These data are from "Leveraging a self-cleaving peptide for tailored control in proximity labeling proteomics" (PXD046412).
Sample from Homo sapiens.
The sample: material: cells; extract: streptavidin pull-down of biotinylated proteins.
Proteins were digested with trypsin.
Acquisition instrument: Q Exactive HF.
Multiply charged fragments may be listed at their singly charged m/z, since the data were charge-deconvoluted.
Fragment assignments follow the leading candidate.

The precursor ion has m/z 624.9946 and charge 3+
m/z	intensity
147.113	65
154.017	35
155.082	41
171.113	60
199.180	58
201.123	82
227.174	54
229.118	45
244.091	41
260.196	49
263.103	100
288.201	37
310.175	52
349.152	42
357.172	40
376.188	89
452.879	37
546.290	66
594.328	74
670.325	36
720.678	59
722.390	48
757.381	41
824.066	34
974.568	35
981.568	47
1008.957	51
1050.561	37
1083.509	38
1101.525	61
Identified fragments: 263.103 b2 | 376.188 b3 | 594.328 y5 | 546.290 b5 | 147.113 y1 | 1101.525 y10 | 310.175 y2 | 349.152 YGQ internal | 244.091 GEG internal | 757.381 y6 | 1083.509 y10-H2O
Matches:
- FDIIGIIGEGTYGQVYK	99%
Mods: none
Theoretical neutral mass: 1871.9669 Da
Precursor mass error: -2.6 ppm